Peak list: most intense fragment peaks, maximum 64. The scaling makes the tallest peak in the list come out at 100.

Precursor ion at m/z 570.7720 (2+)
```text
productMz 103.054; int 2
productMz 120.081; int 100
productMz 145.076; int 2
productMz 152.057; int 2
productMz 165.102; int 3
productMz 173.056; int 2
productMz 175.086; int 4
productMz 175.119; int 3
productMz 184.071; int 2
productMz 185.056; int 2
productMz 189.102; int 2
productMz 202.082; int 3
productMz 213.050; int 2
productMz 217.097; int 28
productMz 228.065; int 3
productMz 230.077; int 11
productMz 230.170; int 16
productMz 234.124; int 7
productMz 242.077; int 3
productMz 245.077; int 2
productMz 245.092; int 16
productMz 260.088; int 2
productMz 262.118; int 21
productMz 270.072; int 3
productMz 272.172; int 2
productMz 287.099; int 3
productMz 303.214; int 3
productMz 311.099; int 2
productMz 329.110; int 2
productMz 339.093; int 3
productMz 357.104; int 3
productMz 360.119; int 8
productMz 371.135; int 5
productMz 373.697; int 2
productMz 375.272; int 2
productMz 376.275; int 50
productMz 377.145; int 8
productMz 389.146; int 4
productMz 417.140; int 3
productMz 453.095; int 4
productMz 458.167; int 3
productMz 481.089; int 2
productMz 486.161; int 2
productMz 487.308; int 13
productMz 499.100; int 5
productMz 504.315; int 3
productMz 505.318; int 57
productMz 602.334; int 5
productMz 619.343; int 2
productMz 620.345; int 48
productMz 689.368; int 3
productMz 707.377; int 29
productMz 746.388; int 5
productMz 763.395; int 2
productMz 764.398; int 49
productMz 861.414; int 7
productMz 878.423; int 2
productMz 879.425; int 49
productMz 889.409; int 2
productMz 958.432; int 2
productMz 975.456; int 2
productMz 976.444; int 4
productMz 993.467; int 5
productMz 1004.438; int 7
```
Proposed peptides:
* FNDGSDEK(tmt) - secure
Formula: C45[13C]4H74N11[15N]O19
Source protein: ATP synthase F(1) complex subunit alpha, mitochondrial (ATP5F1A, P25705)
Position in protein: 232-239
Taxon: Homo sapiens
Stretches of unproven order: none
Peaks accounted for:
```text
productMz 103.054; int 2; ion n/a
productMz 120.081; int 100; ion Imm-F
productMz 145.076; int 2; ion n/a
productMz 152.057; int 2; ion n/a
productMz 165.102; int 3; ion n/a
productMz 173.056; int 2; ion DG internal
productMz 175.086; int 4; ion n/a
productMz 175.119; int 3; ion n/a
productMz 184.071; int 2; ion n/a
productMz 185.056; int 2; ion n/a
productMz 189.102; int 2; ion n/a
productMz 202.082; int 3; ion ND-CO internal
productMz 213.050; int 2; ion n/a
productMz 217.097; int 28; ion n/a
productMz 228.065; int 3; ion n/a
productMz 230.077; int 11; ion ND internal
productMz 230.170; int 16; ion whole tag
productMz 234.124; int 7; ion a2
productMz 242.077; int 3; ion DGS-H2O internal
productMz 245.077; int 2; ion DE internal
productMz 245.092; int 16; ion b2-NH3
productMz 260.088; int 2; ion DGS internal
productMz 262.118; int 21; ion b2
productMz 270.072; int 3; ion n/a
productMz 272.172; int 2; ion n/a
productMz 287.099; int 3; ion NDG internal
productMz 303.214; int 3; ion n/a
productMz 311.099; int 2; ion n/a
productMz 329.110; int 2; ion n/a
productMz 339.093; int 3; ion n/a
productMz 357.104; int 3; ion n/a
productMz 360.119; int 8; ion b3-NH3
productMz 371.135; int 5; ion n/a
productMz 373.697; int 2; ion y5-H2O++
productMz 375.272; int 2; ion n/a
productMz 376.275; int 50; ion y1
productMz 377.145; int 8; ion b3
productMz 389.146; int 4; ion n/a
productMz 417.140; int 3; ion b4-NH3
productMz 453.095; int 4; ion n/a
productMz 458.167; int 3; ion n/a
productMz 481.089; int 2; ion n/a
productMz 486.161; int 2; ion n/a
productMz 487.308; int 13; ion y2-H2O
productMz 499.100; int 5; ion n/a
productMz 504.315; int 3; ion n/a
productMz 505.318; int 57; ion y2
productMz 602.334; int 5; ion y3-H2O
productMz 619.343; int 2; ion n/a
productMz 620.345; int 48; ion y3
productMz 689.368; int 3; ion y4-H2O
productMz 707.377; int 29; ion y4
productMz 746.388; int 5; ion y5-H2O
productMz 763.395; int 2; ion n/a
productMz 764.398; int 49; ion y5
productMz 861.414; int 7; ion y6-H2O
productMz 878.423; int 2; ion n/a
productMz 879.425; int 49; ion y6
productMz 889.409; int 2; ion n/a
productMz 958.432; int 2; ion n/a
productMz 975.456; int 2; ion y7-H2O
productMz 976.444; int 4; ion y7-NH3
productMz 993.467; int 5; ion y7
productMz 1004.438; int 7; ion n/a
```

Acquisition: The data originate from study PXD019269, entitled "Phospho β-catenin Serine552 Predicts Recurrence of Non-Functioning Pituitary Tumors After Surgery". Origin (species): Homo sapiens. Cleaved with trypsin. How were the spectra acquired? On LTQ Orbitrap, using HCD.